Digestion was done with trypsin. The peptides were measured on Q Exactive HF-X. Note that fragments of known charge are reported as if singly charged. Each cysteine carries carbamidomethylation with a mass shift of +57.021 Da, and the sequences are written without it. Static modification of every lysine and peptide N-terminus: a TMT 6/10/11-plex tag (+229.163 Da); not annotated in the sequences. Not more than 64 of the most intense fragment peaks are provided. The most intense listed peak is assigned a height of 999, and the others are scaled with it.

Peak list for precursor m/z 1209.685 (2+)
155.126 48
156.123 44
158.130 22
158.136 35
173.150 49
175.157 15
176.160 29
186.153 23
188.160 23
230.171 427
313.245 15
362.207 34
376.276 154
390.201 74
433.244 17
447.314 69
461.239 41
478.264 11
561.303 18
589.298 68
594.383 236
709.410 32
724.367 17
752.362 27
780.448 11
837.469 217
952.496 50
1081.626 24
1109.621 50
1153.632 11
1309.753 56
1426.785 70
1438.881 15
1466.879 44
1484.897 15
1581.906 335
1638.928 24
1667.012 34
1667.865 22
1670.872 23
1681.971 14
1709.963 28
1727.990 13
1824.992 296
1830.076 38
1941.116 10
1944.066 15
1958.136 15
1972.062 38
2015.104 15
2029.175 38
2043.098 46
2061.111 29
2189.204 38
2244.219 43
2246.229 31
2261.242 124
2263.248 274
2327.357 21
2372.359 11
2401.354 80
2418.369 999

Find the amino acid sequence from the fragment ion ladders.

Since the precursor at m/z 1209.685 has charge 2+, its neutral mass is 2417.355 Da.

y series (read from the C-terminus; start 19.018, water plus a proton):
y1 376.276: +357.258 = K(+229.16)
y2 447.314: +71.038 = A
y3 594.383: +147.069 = F
y4 709.410: +115.027 = D
y5 780.448: +71.038 = A
y6 837.469: +57.021 = G
y7 952.496: +115.027 = D
y8 1309.753: +357.257 = K(+229.16)
y9 1667.012: +357.259 = K(+229.16)
y10 1830.076: +163.064 = Y
y11 1958.136: +128.060 = Q
y12 2029.175: +71.039 = A
Delta mass, final y ion to intact peptide (MH+): 389.19 = C(+57.02) with the terminal +229.16

Beginning at a proton (1.007), read the b ions from the N-terminus:
b1 390.201: +389.194 = C(+57.02) with the terminal +229.16
b2 461.239: +71.038 = A
b3 589.298: +128.059 = Q
b4 752.362: +163.064 = Y
b5 1109.621: +357.259 = K(+229.16)
b6 1466.879: +357.258 = K(+229.16)
b7 1581.906: +115.027 = D
b8 1638.928: +57.022 = G
b9 1709.963: +71.035 = A
b10 1824.992: +115.029 = D
b11 1972.062: +147.070 = F
b12 2043.098: +71.036 = A
(MH+ - H2O) less the final b ion: 357.25 = K(+229.16)

Spectrum assigned to CAQYKKDGADFAK (calc. 2417.355 Da).

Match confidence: 0.99
Ion assignments:
- 230.171: cleaved tag
- 362.207: a1
- 376.276: y1
- 390.201: b1
- 433.244: a2
- 447.314: y2
- 461.239: b2
- 561.303: a3
- 589.298: b3
- 594.383: y3
- 709.410: y4
- 724.367: a4
- 752.362: b4
- 780.448: y5
- 837.469: y6
- 952.496: y7
- 1081.626: a5
- 1109.621: b5
- 1309.753: y8
- 1438.881: a6
- 1466.879: b6
- 1581.906: b7
- 1638.928: b8
- 1667.012: y9
- 1681.971: a9
- 1709.963: b9
- 1824.992: b10
- 1830.076: y10
- 1941.116: y11-NH3
- 1944.066: a11
- 1958.136: y11
- 1972.062: b11
- 2015.104: a12
- 2029.175: y12
- 2043.098: b12
- 2418.369: precursor